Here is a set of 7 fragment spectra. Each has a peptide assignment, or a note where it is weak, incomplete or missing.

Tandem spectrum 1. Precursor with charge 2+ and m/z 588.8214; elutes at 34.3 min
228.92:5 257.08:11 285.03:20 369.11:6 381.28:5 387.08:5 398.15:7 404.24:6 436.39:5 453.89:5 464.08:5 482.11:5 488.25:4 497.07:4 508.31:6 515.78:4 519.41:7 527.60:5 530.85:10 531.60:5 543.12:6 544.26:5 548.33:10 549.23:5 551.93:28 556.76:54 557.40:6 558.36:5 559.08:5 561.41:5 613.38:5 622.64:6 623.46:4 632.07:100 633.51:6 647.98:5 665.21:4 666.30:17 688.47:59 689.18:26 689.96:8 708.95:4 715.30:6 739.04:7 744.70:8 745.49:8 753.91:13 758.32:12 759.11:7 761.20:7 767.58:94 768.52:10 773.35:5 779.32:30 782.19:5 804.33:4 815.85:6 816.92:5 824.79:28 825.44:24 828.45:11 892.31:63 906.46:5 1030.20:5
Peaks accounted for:
m/z 404.24: y3
m/z 666.30: y5
m/z 779.32: y6
m/z 892.31: y7
m/z 285.03: b2
m/z 398.15: b3
m/z 773.35: b6
m/z 257.08: a2
Hits: {"[Carbamidomethyl]-NLLLM[Oxidation]DKEK": "40%"}

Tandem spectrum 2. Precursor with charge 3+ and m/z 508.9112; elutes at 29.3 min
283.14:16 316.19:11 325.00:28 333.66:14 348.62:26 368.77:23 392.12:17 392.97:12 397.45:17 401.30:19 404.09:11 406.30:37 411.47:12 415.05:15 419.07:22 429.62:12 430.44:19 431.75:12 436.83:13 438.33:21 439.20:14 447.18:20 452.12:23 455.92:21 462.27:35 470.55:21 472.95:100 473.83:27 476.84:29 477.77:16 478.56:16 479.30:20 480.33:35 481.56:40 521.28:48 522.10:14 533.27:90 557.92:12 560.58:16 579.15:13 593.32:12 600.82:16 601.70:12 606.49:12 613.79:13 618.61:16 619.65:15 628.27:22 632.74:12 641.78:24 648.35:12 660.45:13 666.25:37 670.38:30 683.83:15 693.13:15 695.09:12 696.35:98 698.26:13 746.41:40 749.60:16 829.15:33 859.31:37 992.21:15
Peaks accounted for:
m/z 462.27: y4
m/z 533.27: y5
m/z 696.35: y6
m/z 348.62: y6 2+
m/z 859.31: y7
m/z 430.44: y7 2+
m/z 613.79: y10 2+
m/z 670.38: y11 2+
m/z 666.25: b6
m/z 333.66: b6 2+
m/z 316.19: y3-NH3
m/z 406.30: b7-H2O 2+
m/z 283.14: b5 2+ or b3-NH3
Hits: {"ANNH[Carbamidomethyl]ATYYAESVK": "55%", "[Carbamidomethyl]-ANNHATYYAESVK": "10%"}
The site of the modification is ambiguous.

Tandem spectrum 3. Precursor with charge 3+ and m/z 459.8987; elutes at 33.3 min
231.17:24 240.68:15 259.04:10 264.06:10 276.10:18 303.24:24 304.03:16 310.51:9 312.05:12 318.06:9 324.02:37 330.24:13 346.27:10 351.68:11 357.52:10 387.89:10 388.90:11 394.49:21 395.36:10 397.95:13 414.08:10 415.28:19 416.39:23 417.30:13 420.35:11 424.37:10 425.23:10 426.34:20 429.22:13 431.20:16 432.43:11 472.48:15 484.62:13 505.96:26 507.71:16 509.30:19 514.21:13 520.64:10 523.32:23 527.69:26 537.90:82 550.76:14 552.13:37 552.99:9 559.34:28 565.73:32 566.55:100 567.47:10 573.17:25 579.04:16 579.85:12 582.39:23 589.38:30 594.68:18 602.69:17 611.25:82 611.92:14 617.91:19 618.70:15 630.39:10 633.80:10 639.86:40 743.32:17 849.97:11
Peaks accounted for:
m/z 324.02: y5 2+
m/z 566.55: y8 2+
m/z 639.86: y9 2+
m/z 415.28: b6 2+
m/z 472.48: b7 2+
Hits: {"VFYQH[Carbamidomethyl]PNLM[Oxidation]R": "65%", "[Carbamidomethyl]-VFYQHPNLM[Oxidation]R": "25%"}
The site of the modification is ambiguous.

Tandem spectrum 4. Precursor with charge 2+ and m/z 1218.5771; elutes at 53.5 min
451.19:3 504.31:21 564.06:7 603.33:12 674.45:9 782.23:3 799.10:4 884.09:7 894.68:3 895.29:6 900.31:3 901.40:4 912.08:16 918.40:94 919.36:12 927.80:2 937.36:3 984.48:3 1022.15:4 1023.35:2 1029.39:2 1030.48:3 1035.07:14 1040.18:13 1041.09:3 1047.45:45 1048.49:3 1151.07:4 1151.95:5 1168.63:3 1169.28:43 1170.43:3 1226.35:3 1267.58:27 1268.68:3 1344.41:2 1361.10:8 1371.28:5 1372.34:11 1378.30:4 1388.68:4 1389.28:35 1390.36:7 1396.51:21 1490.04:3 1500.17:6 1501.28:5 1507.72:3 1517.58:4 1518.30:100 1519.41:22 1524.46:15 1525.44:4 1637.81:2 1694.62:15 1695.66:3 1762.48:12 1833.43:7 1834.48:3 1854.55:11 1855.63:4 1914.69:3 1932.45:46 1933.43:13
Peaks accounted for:
m/z 504.31: y4
m/z 603.33: y5
m/z 918.40: y8
m/z 1047.45: y9
m/z 1267.58: y11
m/z 1396.51: y12
m/z 1524.46: y13
m/z 1694.62: y15
m/z 1854.55: y16
m/z 927.80: y16 2+
m/z 984.48: y17 2+
m/z 1035.07: y18 2+
m/z 799.10: b6
m/z 912.08: b7
m/z 1040.18: b8
m/z 1169.28: b9
m/z 1226.35: b10
m/z 1389.28: b11
m/z 1518.30: b12
m/z 1762.48: b14
m/z 1833.43: b15
m/z 1932.45: b16
m/z 900.31: y8-H2O
m/z 1029.39: y9-H2O
m/z 1378.30: y12-H2O
m/z 564.06: b4-H2O
m/z 1022.15: b8-H2O
m/z 1371.28: b11-H2O
m/z 1372.34: b11-NH3
m/z 1914.69: b16-H2O
m/z 884.09: a7
m/z 919.36: y8 13C
m/z 1041.09: b8 13C
m/z 1048.49: y9 13C
m/z 1170.43: b9 13C
m/z 1268.68: y11 13C
m/z 1390.36: b11 13C
m/z 1519.41: b12 13C
m/z 1525.44: y13 13C
m/z 1695.66: y15 13C
m/z 1834.48: b15 13C
m/z 1855.63: y16 13C
m/z 1933.43: b16 13C
Hits: {"[Carbamidomethyl]-YFTIC[Carbamidomethyl]GLQEGYEPFAVNTNR": "70%"}

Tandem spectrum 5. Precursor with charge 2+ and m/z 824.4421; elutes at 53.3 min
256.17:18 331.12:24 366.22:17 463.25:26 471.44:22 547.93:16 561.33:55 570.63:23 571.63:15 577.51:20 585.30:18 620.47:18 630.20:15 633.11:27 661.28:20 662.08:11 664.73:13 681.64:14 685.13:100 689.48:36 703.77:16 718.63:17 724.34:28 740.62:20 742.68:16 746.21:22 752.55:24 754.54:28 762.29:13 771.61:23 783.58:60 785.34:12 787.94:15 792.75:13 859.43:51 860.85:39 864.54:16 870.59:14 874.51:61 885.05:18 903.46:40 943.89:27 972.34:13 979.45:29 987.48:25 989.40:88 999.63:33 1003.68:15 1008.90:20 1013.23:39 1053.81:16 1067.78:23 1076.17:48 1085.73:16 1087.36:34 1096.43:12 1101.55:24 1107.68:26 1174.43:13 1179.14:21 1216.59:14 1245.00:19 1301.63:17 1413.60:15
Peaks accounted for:
m/z 561.33: y5
m/z 874.51: y8
m/z 987.48: y9
m/z 661.28: b5
m/z 903.46: b7
m/z 1216.59: b10
Hits: {"[Carbamidomethyl]-LM[Oxidation]TEIIELAESGIR": "35%"}

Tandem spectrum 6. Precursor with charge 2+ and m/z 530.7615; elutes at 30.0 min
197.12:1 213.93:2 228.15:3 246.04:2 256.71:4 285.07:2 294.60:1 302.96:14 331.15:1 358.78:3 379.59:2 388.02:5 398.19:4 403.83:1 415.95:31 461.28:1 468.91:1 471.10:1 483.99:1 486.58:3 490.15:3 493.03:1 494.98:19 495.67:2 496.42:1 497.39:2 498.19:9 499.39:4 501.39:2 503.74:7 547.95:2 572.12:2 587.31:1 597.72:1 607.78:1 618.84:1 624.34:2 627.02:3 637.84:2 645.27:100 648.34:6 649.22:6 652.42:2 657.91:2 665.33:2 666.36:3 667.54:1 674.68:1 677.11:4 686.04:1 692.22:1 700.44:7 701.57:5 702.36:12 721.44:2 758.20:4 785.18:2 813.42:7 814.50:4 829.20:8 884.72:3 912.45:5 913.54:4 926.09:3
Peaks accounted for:
m/z 547.95: y5
m/z 645.27: y6
m/z 758.20: y7
m/z 379.59: y7 2+
m/z 829.20: y8
m/z 302.96: b3
m/z 415.95: b4
m/z 213.93: b2-H2O
m/z 285.07: b3-H2O
m/z 398.19: b4-H2O
m/z 494.98: b5-H2O
m/z 388.02: a4
m/z 572.12: a6
Hits: {"[Carbamidomethyl]-SSAIPSPC[Carbamidomethyl]GK": "70%"}

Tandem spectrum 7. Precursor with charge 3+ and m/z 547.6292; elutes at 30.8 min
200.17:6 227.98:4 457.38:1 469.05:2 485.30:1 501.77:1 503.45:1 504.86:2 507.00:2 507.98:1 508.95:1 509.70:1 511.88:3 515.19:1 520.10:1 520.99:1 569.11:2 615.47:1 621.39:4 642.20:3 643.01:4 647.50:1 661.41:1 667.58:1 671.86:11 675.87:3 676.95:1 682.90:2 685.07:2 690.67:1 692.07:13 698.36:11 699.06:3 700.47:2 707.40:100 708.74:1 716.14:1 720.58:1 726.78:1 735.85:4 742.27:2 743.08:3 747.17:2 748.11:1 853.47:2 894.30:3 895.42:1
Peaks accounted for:
m/z 621.39: y12 2+
m/z 671.86: y13 2+
m/z 707.40: y14 2+
m/z 227.98: b2
m/z 698.36: y14-H2O 2+
m/z 200.17: a2
Hits: {"[Carbamidomethyl]-GIATNDVGIQKDGAPK": "65%"}

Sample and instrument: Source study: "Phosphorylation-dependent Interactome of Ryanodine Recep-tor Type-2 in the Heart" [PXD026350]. Taxon: Mus musculus. The study maps proteins that bind the cardiac ryanodine receptor RyR2 in mouse ventricles and asks how phosphorylation at serine 2814 changes these interactions. Wild-type ventricular lysates were pulled down with anti-RyR2 antibody, IgG isotype control or beads only. Parallel anti-RyR2 pull-downs were done from wild-type, S2814A (non-phosphorylatable) and S2814D (phosphomimetic) knock-in mice. Conditions of this sample: material: heart ventricle lysate. The peptides result from digestion with trypsin. The fragmentation method was CID, and the measurements were made on LTQ Orbitrap Discovery. Expect fragment mass errors of up to 0.5 m/z.